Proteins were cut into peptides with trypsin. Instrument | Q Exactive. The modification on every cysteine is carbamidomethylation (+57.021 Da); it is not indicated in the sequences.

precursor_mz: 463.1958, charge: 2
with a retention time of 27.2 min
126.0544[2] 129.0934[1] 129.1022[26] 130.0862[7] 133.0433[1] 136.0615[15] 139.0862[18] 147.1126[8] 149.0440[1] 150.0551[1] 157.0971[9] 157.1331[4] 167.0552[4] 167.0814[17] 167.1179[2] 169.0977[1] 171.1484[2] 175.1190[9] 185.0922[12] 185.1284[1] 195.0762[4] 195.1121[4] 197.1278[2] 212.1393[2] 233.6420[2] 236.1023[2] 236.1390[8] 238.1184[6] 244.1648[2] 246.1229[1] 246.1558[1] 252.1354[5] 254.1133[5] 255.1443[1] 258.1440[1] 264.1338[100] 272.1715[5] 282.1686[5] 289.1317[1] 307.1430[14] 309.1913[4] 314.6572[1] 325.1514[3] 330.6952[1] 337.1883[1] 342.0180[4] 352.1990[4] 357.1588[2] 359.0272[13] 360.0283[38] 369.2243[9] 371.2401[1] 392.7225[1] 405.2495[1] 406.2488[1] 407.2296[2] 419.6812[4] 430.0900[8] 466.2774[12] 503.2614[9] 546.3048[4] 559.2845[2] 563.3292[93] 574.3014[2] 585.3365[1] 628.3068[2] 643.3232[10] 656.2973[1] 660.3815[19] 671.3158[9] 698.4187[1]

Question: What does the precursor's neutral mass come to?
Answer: It comes to 924.377 Da, via (m/z − 1.00728) × 2.

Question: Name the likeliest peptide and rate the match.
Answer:
1) SPS(+79.97)APVCK (strong, 90%)
2) S(+79.97)PSAPVCK (very weak, 5%)

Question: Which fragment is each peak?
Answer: y1 +K = 147.11, y2 +C = 307.14, y4 +PV = 503.26, y4++ = 252.14, y5 +A = 574.30, y7++ +PS(+79.97) = 419.68, b2 +SP = 185.09, y1-H2O = 129.10, y1-NH3 = 130.09, y2-H2O = 289.13, y6-H3PO4 = 643.32, b2-H2O = 167.08, b3-H3PO4 = 254.11, b4-H3PO4 = 325.15, a2 = 157.10, Imm-C(cam) = 133.04

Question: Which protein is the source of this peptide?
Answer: Protein FAM117B (Fam117b, Q3U3E2), residues 188 to 195.

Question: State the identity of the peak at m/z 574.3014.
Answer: m/z 574.3014 is identified as y5, representing the last 5 residues (APVCK), charge 1+.